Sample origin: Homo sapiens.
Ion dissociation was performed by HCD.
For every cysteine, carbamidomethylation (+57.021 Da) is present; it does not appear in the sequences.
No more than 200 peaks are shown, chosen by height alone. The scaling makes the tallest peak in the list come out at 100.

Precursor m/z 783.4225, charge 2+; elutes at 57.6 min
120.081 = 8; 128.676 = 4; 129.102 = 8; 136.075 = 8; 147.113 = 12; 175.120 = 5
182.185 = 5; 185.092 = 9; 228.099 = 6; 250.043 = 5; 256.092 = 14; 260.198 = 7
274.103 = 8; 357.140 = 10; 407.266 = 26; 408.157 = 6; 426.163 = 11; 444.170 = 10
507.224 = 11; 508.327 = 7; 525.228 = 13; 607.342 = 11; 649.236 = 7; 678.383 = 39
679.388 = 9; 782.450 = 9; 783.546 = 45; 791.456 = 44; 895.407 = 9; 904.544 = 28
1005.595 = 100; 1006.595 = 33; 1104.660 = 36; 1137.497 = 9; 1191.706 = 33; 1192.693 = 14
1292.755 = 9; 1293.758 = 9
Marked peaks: 120.08 -> immonium F, 129.10 -> y1-H2O, 147.11 -> y1, 256.09 -> b3-H2O, 260.20 -> y2, 274.10 -> b3, 357.14 -> b4-H2O, 407.27 -> y3, 444.17 -> b5-H2O, 607.34 -> y5, 678.38 -> y6, 679.39 -> y6 isotope, 791.46 -> y7, 904.54 -> y8, 1005.60 -> y9, 1006.60 -> y9 isotope, 1104.66 -> y10, 1191.71 -> y11, 1292.76 -> y12, 1293.76 -> y12 isotope
Sequence: DGTTSVTLLAAEFLK (99%)
Mods: none; Elemental formula: C70H116N16O24; Theoretical neutral mass: 1564.8348 Da; Intensity explained: 71%; Protein: T-complex protein 1 subunit eta (CCT7, Q99832); Taxon: Homo sapiens; Observed mass: 1564.830 Da; Order not fixed by the main ion series: D1-T3, A11-E12